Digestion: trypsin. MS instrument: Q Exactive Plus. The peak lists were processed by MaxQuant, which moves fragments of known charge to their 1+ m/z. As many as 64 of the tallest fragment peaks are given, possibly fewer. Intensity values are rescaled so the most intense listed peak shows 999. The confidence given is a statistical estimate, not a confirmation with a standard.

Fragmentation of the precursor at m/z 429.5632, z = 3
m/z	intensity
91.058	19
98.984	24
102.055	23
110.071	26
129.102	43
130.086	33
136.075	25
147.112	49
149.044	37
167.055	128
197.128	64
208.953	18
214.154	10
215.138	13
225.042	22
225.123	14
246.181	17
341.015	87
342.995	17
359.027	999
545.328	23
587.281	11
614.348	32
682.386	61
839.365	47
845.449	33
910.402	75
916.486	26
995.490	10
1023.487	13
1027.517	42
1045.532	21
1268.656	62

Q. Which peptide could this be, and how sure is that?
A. QLEAYHDAIVK, 0.99

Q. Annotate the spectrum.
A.
m/z 147.112: y(1)
m/z 246.181: y(2)
m/z 545.328: y(5)
m/z 682.386: y(6)
m/z 845.449: y(7)
m/z 916.486: y(8)
m/z 1045.532: y(9)
m/z 129.102: y(1)-H2O
m/z 130.086: y(1)-NH3
m/z 1027.517: y(9)-H2O
m/z 225.123: b(2)-NH3
m/z 587.281: b(5)-H2O
m/z 839.365: b(7)-H2O
m/z 910.402: b(8)-H2O
m/z 1023.487: b(9)-H2O
m/z 214.154: a(2)
m/z 102.055: immonium E
m/z 110.071: immonium H
m/z 136.075: immonium Y

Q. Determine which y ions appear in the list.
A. y1, y2, y5, y6, y7, y8 and y9.

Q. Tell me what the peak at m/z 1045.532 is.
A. m/z 1045.532 = y(9); the last 9 residues (EAYHDAIVK), charge 1+.